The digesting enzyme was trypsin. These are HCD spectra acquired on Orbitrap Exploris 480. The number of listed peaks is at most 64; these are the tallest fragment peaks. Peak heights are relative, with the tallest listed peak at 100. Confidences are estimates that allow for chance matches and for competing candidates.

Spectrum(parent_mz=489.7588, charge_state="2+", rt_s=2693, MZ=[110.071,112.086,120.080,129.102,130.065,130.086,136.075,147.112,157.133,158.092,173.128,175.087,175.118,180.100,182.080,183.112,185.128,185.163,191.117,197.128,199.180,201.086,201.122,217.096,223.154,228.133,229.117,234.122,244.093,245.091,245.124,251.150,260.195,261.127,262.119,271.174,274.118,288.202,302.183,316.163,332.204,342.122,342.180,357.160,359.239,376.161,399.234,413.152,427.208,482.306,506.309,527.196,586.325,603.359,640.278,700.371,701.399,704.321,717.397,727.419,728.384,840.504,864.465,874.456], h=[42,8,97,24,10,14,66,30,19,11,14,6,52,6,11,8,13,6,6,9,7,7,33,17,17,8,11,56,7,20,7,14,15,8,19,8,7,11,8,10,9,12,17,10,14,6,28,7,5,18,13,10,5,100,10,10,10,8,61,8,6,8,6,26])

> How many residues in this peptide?
Residues: 8.

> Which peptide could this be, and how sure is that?
NFNPFALR [0.99]

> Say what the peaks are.
imm R-NH3 (112.086), imm F (120.080), AL-CO internal (157.133), y1-NH3+ (158.092), y1+ (175.118), AL internal (185.128), a2+ (234.122), b2-NH3+ (245.091), b2+ (262.119), y2-NH3+ (271.174), y2+ (288.202), y5++ (302.183), PFA internal (316.163), y3+ (359.239), b3+ (376.161), y4+ (506.309), y5-NH3+ (586.325), y5+ (603.359), y6-NH3+ (700.371), y6+ (717.397), y7+ (864.465)

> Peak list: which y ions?
y1, y2, y3, y4, y5, y6 and y7.

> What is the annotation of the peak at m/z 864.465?
The annotation at m/z 864.465 is y7+, which stands for the last 7 residues (FNPFALR), charge 1+.

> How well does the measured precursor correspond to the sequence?
m/z (calc) = 489.7614; error = -5.4 ppm.

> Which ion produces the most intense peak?
Assignment for m/z 603.359: y5+, i.e. the last 5 residues (PFALR), charge 1+.